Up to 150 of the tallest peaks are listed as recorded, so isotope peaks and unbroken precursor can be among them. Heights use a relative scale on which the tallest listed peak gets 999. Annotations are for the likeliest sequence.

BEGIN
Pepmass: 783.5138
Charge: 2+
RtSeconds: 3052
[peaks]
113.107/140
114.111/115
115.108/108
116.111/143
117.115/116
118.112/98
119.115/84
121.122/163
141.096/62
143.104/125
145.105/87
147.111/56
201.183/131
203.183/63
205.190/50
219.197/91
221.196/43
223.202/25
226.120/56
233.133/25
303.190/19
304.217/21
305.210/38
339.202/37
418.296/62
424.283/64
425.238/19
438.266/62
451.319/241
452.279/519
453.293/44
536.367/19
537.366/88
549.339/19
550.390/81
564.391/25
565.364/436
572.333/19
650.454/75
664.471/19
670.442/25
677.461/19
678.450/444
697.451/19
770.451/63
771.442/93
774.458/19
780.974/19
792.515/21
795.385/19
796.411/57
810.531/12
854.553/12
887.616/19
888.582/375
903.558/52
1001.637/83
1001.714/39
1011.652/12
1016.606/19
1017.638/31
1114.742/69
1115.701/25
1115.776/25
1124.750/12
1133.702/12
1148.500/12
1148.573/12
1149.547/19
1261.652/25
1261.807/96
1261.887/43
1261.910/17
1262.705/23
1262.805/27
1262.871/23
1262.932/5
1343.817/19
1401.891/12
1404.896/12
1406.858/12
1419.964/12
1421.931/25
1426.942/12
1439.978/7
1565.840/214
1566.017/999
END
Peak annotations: {"451.319": "y1 +K[iTRAQ8plex]", "550.390": "y2 +V", "888.582": "y5 +PQI", "1114.742": "y7 +II", "452.279": "b1 +[iTRAQ8plex]-F", "565.364": "b2 +I", "678.450": "b3 +I", "903.558": "b5 +PQ", "1115.701": "b7 +IV", "424.283": "a1", "537.366": "a2", "650.454": "a3", "1566.017": "parent", "226.120": "internal PQ", "339.202": "internal IPQ", "438.266": "internal PQIV", "305.210": "whole tag", "113.107": "tag reporter", "114.111": "tag reporter", "115.108": "tag reporter", "116.111": "tag reporter", "117.115": "tag reporter", "118.112": "tag reporter", "119.115": "tag reporter", "121.122": "tag reporter"}
Call: [iTRAQ8plex]-FIIPQIVK[iTRAQ8plex]
Assignment confidence: very high, 98%
Molecular formula: C62[13C]14H128N16[15N]2O16
Theoretical neutral mass: 1565.0166 Da
Precursor error: -2.3 ppm
Explained intensity: 67%
Cleavages seen: 6 of 7
Protein's organism: Homo sapiens
Neutral mass: 1565.013 Da
Order not fixed by the main ion series: P4-Q5

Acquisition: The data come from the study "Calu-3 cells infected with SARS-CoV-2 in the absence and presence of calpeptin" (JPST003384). The biological source of the sample is Homo sapiens. Conditions of this sample: strain: Calu-3; material: cells. The proteins were cleaved with trypsin. Data were collected on TripleTOF 5600.